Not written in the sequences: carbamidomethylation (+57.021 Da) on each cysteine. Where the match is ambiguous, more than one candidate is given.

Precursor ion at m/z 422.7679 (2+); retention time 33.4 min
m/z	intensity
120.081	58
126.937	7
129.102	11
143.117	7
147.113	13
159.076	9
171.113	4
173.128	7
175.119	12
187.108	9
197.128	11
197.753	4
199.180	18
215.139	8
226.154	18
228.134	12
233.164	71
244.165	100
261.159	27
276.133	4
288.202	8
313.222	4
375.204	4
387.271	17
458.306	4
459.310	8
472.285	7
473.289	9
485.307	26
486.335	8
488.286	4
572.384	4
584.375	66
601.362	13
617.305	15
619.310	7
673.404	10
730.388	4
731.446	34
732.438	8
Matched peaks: imm. F (120.081), y_1-H2O (129.102), y_1 (147.113), y_2-H2O (226.154), VGA internal (228.134), a_2 (233.164), y_2 (244.165), b_2 (261.159), FVGA internal (375.204), y_5 (485.307), b_5 (488.286), y_6 (584.375), y_7 (731.446)
Proposed peptide: IFVGALPK
ID confidence: 0.99
Error: -0.7 ppm; Share of listed intensity explained: 66%; Measured neutral mass: 843.521 Da; Stretches of unproven order: G4-A5

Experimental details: The protease used was trypsin. The spectra were recorded with HCD fragmentation.